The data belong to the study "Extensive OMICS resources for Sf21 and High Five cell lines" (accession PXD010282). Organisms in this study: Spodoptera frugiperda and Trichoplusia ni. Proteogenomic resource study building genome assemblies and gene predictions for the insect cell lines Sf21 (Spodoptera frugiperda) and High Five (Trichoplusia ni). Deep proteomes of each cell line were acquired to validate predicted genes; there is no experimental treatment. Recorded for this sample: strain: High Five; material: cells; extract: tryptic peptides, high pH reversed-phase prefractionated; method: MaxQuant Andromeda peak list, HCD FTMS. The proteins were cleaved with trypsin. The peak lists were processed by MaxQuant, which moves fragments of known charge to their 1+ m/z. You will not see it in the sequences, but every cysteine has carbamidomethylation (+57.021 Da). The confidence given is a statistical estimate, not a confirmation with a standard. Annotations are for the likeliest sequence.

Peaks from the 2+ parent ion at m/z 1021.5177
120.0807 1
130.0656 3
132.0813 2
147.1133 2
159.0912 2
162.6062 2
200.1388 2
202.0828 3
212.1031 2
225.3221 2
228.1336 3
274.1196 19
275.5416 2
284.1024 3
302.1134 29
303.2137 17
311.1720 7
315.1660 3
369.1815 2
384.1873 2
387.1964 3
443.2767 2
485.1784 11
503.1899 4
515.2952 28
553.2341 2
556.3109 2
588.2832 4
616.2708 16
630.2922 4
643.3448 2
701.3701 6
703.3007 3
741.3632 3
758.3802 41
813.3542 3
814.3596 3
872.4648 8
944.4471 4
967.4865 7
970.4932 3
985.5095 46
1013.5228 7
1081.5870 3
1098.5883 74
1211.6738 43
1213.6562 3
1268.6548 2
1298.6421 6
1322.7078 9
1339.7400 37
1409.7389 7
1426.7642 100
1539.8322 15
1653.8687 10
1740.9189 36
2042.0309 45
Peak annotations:
| m/z | ion |
|---|---|
| 147.1133 | y1 |
| 303.2137 | y2 |
| 515.2952 | y4 |
| 701.3701 | y6 |
| 758.3802 | y7 |
| 985.5095 | y9 |
| 1098.5883 | y10 |
| 1211.6738 | y11 |
| 1339.7400 | y12 |
| 1426.7642 | y13 |
| 1539.8322 | y14 |
| 1653.8687 | y15 |
| 1740.9189 | y16 |
| 302.1134 | b2 |
| 503.1899 | b4 |
| 616.2708 | b5 |
| 703.3007 | b6 |
| 944.4471 | b8 |
| 741.3632 | y7-NH3 |
| 967.4865 | y9-H2O |
| 1322.7078 | y12-NH3 |
| 1409.7389 | y13-NH3 |
| 284.1024 | b2-H2O |
| 485.1784 | b4-H2O |
| 813.3542 | b7-H2O |
| 274.1196 | a2 |
| 2042.0309 | prec |
| 200.1388 | internal-NL-CO |
| 202.0828 | internal-SN |
| 228.1336 | internal-NL |
| 315.1660 | internal-SNL |
| 159.0912 | immonium W |
Candidate: DWSNLSQILNLGGEPDRK
P(correct): 0.99
Other candidates: none
Modifications: none
Monoisotopic mass: 2041.0229 Da
Mass error: -1.0 ppm
Explained intensity: 89%
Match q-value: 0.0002